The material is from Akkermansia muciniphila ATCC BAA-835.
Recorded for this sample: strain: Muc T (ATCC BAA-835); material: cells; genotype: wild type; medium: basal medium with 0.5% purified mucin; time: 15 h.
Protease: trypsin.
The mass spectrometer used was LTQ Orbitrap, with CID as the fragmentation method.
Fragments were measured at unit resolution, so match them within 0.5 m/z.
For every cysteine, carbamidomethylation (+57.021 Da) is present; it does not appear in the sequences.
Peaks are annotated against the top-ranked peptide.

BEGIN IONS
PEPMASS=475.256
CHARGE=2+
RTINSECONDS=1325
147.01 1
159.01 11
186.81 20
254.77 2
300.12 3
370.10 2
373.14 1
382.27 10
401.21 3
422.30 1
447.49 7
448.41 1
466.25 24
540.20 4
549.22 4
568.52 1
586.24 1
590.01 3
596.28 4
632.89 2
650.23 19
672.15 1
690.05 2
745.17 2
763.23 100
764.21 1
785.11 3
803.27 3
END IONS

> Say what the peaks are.
147.01 y1, 159.01 a2, 300.12 b3, 382.27 y6++, 401.21 b4, 466.25 p-H2O++, 549.22 y4, 650.23 y5, 745.17 y6-H2O, 763.23 y6, 764.21 y6 isotope, 803.27 b7

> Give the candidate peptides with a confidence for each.
SVLTCELK, probability 99%

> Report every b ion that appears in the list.
b3, b4 and b7.